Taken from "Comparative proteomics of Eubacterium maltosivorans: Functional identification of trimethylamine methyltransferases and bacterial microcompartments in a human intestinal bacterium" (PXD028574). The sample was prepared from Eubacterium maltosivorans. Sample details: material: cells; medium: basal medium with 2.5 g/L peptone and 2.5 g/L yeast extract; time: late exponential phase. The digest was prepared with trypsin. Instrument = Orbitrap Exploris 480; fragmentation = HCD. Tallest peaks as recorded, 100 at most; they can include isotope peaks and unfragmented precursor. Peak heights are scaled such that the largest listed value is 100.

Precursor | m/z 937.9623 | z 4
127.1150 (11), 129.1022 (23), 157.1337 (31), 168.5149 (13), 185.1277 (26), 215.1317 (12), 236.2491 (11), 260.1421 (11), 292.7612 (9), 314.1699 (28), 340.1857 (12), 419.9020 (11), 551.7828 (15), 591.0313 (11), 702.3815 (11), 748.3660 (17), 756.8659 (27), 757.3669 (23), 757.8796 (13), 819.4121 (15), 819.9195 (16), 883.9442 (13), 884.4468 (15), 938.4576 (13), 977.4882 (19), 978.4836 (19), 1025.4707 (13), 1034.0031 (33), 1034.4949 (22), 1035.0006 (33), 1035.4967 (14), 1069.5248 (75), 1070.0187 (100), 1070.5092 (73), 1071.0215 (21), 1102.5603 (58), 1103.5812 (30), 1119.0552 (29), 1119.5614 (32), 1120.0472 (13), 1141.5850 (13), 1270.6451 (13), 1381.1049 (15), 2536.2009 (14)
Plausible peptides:
1) ALEMKPLETQENQVANWEYATTVPVKDDRMNK | 90%
Modified residues: none
Calculated mass: 3747.8236 Da
Protein match: Pyruvate:ferredoxin oxidoreductase (nifJ, A0A4P9C5U9)
Taxon: Eubacterium maltosivorans
Stretches of unproven order: A1-L2, M4-Q10, N12-Q13, N16-W17, Y19-A20, T21-V23, P24-K32
Peak identities: y1-H2O (129.1022), a2 (157.1337), b2 (185.1277), int. MK (260.1421), b3 (314.1699), int. PLE (340.1857), y9++ (551.7828), y12++ (702.3815), b13-NH3++ (748.3660), b13++ (756.8659), b13++ iso1 (757.3669), y14++ (819.4121), y14++ iso1 (819.9195), y15++ (883.9442), y15++ iso1 (884.4468), y17-NH3++ (1025.4707), y17++ (1034.0031), y18++ (1069.5248), y18++ iso1 (1070.0187), y9 (1102.5603), y19++ (1119.0552), y19++ iso1 (1119.5614), b10 (1141.5850), b11 (1270.6451)